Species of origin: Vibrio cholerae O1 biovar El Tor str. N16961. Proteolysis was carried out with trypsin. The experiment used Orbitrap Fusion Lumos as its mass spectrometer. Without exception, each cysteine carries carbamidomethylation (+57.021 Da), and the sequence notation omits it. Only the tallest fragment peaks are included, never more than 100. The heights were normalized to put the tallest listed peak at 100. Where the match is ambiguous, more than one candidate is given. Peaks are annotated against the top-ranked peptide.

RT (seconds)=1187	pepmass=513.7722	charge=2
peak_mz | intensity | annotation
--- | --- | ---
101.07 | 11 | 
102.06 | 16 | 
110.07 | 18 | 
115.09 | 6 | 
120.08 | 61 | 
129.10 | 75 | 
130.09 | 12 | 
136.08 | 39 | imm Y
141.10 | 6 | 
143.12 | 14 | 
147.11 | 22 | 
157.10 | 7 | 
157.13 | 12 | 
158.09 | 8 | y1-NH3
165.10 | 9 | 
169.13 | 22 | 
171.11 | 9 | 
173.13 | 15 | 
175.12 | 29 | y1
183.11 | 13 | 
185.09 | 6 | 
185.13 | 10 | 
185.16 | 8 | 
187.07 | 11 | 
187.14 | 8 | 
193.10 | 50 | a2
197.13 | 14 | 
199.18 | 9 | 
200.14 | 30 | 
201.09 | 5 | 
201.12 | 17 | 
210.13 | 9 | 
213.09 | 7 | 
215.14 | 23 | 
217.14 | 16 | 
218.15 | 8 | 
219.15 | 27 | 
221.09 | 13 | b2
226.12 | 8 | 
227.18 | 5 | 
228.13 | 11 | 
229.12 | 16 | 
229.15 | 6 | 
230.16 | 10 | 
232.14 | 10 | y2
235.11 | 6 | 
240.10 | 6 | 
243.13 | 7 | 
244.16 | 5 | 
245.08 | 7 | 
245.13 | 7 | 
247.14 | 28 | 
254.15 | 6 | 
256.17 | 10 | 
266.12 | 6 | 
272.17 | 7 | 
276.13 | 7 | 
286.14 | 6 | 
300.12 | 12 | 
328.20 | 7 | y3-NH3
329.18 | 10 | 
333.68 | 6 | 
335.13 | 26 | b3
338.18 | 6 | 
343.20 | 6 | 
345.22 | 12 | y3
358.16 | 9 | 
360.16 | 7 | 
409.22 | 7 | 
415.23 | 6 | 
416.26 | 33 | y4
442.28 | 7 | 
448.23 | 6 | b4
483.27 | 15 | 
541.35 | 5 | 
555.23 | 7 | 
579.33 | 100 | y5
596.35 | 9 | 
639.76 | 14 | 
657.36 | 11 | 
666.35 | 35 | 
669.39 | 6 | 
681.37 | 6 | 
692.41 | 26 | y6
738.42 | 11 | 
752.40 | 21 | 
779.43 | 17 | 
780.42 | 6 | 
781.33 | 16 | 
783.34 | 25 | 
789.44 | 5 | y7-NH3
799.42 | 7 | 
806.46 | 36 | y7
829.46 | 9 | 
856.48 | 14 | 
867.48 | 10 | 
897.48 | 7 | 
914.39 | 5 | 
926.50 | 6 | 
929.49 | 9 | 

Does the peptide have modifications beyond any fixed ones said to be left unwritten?
No reportable modification.

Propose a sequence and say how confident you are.
- GYNIYAIGR: confident
Probable co-eluting peptide: LMDLGCYR, charge 2, m/z 514.24; its peaks: b2 245.13, y2 338.18, b3 360.16, y4 555.23, y6 783.34, y7 914.39